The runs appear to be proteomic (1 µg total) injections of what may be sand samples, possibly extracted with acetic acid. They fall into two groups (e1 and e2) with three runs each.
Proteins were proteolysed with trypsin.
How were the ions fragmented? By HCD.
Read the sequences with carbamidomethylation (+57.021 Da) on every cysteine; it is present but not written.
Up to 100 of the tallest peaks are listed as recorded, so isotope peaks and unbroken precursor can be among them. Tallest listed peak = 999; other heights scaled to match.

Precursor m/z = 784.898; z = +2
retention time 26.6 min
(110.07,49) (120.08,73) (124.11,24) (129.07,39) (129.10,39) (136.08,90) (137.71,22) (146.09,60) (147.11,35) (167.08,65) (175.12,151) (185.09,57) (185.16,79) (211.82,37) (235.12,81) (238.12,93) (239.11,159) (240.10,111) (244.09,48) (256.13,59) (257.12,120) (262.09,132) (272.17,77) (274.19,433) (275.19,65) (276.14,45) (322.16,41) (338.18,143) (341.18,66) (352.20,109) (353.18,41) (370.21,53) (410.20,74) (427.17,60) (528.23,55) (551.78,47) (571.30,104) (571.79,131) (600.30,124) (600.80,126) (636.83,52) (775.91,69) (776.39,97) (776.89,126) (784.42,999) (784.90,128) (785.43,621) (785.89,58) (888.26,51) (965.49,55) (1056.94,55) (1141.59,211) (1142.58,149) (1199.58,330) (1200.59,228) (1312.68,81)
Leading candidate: QQIPHEYQGVDVR
Match confidence: highly likely
PTMs: none; Formula: C68H105N21O22; Intensity explained: 40%; Precursor neutral mass: 1567.781 Da
Fragment assignments:
  274.19 y2
  1199.58 y10
  1200.59 y10 iso1
  239.11 b2-H2O
  175.12 y1
  784.90 p 2+
  600.80 y10 2+ iso1
  776.89 p-NH3 2+ iso1
  600.30 y10 2+
  257.12 b2
  240.10 b2-NH3
  352.20 b3-H2O
  776.39 p-NH3 2+
  136.08 immonium Y
  235.12 int PH
  410.20 y7-NH3 2+
  275.19 y2 iso1
  370.21 b3
  110.07 immonium H
  353.18 b3-NH3